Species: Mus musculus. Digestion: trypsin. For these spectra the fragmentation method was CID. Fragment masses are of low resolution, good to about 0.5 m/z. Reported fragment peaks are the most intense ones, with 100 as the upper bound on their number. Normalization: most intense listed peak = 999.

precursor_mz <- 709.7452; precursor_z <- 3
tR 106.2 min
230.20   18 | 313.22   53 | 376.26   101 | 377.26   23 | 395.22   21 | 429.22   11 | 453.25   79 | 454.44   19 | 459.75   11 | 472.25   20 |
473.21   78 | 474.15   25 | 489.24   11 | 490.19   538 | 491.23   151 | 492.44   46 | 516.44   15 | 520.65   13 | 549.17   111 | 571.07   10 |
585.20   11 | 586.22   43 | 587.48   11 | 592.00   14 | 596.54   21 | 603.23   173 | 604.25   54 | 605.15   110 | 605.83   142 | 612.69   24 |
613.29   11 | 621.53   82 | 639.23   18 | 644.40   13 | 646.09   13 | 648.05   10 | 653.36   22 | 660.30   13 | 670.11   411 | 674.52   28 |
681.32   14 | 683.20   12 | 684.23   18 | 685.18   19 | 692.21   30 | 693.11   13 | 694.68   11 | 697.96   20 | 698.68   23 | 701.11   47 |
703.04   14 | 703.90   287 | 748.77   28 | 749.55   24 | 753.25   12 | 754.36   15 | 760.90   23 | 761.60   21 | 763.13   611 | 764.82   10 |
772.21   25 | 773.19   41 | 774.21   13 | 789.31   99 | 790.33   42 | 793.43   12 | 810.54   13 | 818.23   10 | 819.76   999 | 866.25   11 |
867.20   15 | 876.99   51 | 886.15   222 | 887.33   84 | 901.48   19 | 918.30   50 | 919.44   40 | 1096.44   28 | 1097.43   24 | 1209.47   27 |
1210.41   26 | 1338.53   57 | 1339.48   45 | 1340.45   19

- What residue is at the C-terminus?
  K, that is, lysine.

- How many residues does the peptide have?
  It has 15 residues.

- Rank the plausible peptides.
  [+229.1629]-AGSNVDLPLLEWLNK[+229.1629] (99%)

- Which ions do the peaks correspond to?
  [(376.26, "y1"), (490.19, "y2"), (603.23, "y3"), (789.31, "y4"), (395.22, "y4(2+)"), (918.30, "y5"), (621.53, "y8(2+)"), (773.19, "b6"), (886.15, "b7"), (1096.44, "b9"), (549.17, "b9(2+)"), (1209.47, "b10"), (605.83, "b10(2+)"), (1338.53, "b11"), (670.11, "b11(2+)"), (763.13, "b12(2+)"), (819.76, "b13(2+)"), (472.25, "y2-H2O"), (473.21, "y2-NH3"), (586.22, "y3-NH3"), (772.21, "y4-NH3"), (703.90, "p-H2O(3+)"), (377.26, "y1 M+1"), (474.15, "y2-NH3 M+1"), (491.23, "y2 M+1"), (604.25, "y3 M+1"), (774.21, "b6 M+1"), (790.33, "y4 M+1"), (887.33, "b7 M+1"), (1097.43, "b9 M+1"), (1210.41, "b10 M+1"), (1339.48, "b11 M+1")]

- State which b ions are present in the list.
  b6, b7, b9, b10, b11, b12 and b13.

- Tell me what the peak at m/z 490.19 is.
  The annotation at m/z 490.19 is y2, which stands for the last 2 residues (NK), charge 1+.